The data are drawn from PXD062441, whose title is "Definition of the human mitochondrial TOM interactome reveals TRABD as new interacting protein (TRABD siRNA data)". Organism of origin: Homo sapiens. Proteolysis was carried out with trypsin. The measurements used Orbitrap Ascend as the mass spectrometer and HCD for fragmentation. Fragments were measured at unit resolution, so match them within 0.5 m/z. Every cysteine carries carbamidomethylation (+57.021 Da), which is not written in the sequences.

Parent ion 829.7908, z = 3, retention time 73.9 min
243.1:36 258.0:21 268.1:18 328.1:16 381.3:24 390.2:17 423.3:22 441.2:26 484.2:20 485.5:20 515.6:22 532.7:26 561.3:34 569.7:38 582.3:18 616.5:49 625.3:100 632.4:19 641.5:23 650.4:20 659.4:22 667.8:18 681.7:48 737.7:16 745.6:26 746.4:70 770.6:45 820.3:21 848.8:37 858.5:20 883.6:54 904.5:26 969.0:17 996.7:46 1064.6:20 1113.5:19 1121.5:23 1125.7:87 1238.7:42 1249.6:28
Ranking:
1. K(+8)PLHYAADCGQLEILEFLLLK(+8) (secure)
PTMs: a heavy SILAC label on K1 and a heavy SILAC label on K21; Molecular formula: C103[13C]12H183N23[15N]4O31S; Precursor mass error: -2.9 ppm; Share of listed intensity explained: 65%; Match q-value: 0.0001; Protein's organism: Homo sapiens; Precursor neutral mass: 2486.351 Da; Order not shown by the fragments: K1-H4, Y5-D8, F17-L18, L20-K21
Assignments: 268.1 (y_2 +LK(+8)) | 381.3 (y_3 +L) | 641.5 (y_5 +FL) | 770.6 (y_6 +E) | 883.6 (y_7 +L) | 996.7 (y_8 +I) | 1125.7 (y_9 +E) | 1238.7 (y_10 +L) | 484.2 (b_4) | 243.1 (b_4^2) | 904.5 (b_8) | 1064.6 (b_9 +C) | 532.7 (b_9^2) | 1121.5 (b_10 +G) | 561.3 (b_10^2) | 1249.6 (b_11 +Q) | 625.3 (b_11^2) | 681.7 (b_12^2 +L) | 746.4 (b_13^2 +E) | 616.5 (b_16^3 or b_11-H2O^2)